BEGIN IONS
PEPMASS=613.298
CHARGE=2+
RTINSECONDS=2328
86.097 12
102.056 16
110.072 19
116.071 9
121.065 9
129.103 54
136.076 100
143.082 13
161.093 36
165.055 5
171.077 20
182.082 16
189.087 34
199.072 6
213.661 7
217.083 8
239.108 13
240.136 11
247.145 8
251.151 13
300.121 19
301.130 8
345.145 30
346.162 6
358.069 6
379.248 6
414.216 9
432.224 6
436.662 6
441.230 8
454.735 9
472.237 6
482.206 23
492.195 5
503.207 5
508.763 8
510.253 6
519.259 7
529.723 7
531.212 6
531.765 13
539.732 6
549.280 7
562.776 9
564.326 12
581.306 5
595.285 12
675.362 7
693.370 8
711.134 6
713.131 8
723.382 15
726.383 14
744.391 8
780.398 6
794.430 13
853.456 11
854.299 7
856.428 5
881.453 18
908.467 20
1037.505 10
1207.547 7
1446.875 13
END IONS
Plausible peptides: {"TSENAKLHYY": "secure"}
Mods: none
Monoisotopic mass: 1224.5775 Da
Explained intensity: 65%
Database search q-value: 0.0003
Protein match: HEAT repeat-containing protein 5A (HEATR5A, Q86XA9)
Position in protein: 1483-1492
Species: Homo sapiens
Order not shown by the fragments: none
What each peak is: 86.10 [imm(L/I)]; 102.06 [imm(E)]; 110.07 [imm(H)]; 136.08 [imm(Y)]; 161.09 [a2]; 171.08 [b2-H2O]; 182.08 [y1]; 189.09 [b2]; 199.07 [internal-SE-H2O]; 217.08 [internal-SE]; 251.15 [internal-LH]; 300.12 [b3-H2O]; 301.13 [internal-HY]; 345.15 [y2]; 379.25 [internal-KLH]; 414.22 [internal-LHY]; 432.22 [b8-H2O++]; 441.23 [b8++]; 454.74 [y7++]; 482.21 [y3]; 503.21 [b5]; 510.25 [y8-H2O++]; 519.26 [y8++]; 562.78 [y9++]; 595.29 [y4]; 723.38 [y5]; 726.38 [b7-H2O]; 744.39 [b7]; 794.43 [y6]; 853.46 [a8]; 881.45 [b8]; 908.47 [y7]; 1037.51 [y8]

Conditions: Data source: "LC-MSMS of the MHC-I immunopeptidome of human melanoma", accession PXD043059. Organism(s): Homo sapiens. Sample conditions: extract: MHC class I immunoprecipitated peptides. These are peptides measured without any protease digest. Analysis was carried out on orbitrap.